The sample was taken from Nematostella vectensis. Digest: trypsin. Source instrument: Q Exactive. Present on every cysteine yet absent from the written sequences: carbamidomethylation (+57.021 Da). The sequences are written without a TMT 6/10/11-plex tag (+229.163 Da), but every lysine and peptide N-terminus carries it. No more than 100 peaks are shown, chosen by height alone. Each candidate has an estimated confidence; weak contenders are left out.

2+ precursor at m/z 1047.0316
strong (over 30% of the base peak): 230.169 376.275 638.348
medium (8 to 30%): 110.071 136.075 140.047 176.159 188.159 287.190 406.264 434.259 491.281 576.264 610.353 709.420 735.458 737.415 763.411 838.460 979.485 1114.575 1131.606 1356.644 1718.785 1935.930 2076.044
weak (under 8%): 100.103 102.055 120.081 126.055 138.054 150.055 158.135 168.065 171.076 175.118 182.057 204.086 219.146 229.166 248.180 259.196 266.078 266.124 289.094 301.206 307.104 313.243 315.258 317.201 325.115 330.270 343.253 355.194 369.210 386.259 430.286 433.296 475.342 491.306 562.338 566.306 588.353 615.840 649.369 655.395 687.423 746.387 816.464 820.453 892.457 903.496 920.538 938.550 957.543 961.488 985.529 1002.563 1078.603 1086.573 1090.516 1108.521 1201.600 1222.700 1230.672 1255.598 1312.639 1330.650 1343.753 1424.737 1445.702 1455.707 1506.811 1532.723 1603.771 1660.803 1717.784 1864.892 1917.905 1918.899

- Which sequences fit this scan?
  GFGFVTFESENSADK - 99%

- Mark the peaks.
  376.275  y1
491.306  y2
562.338  y3
649.369  y4
763.411  y5
892.457  y6
979.485  y7
1108.521  y8
1255.598  y9
1356.644  y10
1455.707  y11
287.190  b1
434.259  b2
491.281  b3
638.348  b4
737.415  b5
838.460  b6
985.529  b7
1114.575  b8
1201.600  b9
1330.650  b10
1717.784  b14
746.387  y5-NH3
1090.516  y8-H2O
820.453  b6-H2O
1312.639  b10-H2O
259.196  a1
406.264  a2
610.353  a4
709.420  a5
957.543  a7
1086.573  a8
102.055  imm E
120.081  imm F
230.169  intact tag

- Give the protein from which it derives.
  RRM domain-containing protein (NEMVEDRAFT_v1g108947, A7S8S5), residues 131 to 145.

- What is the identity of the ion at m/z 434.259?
  The signal at m/z 434.259 is annotated b2: the first 2 residues (GF), charge 1+.

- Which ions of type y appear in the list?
  y1, y2, y3, y4, y5, y6, y7, y8, y9, y10 and y11.